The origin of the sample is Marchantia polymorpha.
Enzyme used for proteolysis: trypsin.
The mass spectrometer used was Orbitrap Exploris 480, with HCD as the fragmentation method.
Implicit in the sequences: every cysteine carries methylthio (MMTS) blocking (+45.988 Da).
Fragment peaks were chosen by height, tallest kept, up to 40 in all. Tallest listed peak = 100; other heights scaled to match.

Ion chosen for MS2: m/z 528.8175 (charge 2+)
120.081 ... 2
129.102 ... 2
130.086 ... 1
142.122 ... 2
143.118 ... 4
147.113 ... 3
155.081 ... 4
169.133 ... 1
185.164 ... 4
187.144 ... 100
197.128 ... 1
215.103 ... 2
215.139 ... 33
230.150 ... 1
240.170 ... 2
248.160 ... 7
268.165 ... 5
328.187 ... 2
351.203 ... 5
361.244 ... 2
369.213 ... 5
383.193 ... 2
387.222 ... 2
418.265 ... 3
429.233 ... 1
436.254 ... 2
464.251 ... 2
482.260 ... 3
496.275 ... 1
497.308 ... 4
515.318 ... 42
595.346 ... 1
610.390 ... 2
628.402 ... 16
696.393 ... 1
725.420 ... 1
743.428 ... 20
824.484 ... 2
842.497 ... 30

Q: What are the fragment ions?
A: y1-18 (129.102), y1-17 (130.086), y1 (147.113), internal PG (155.081), a2 (187.144), b2-18 (197.128), internal VD (215.103), b2 (215.139), y2-18 (230.150), y2 (248.160), internal LPG (268.165), internal LVD (328.187), y3 (361.244), internal PGLT (369.213), internal DLPG (383.193), y4 (418.265), b4 (429.233), y5-18 (497.308), y5 (515.318), y6-18 (610.390), y6 (628.402), b7 (696.393), y7-18 (725.420), y7 (743.428), y8-18 (824.484), y8 (842.497)

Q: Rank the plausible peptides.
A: TLVDLPGLTK
Confidence: high, 85%
Could also be: TLVDLPGITK [very low, 10%]
Mass alone cannot separate the I and L versions.

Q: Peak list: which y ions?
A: y1, y2, y3, y4, y5, y6, y7 and y8.

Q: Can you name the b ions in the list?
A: b2, b4 and b7.

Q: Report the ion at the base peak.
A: m/z 187.144: a2, the first 2 residues (TL), charge 1+, minus CO.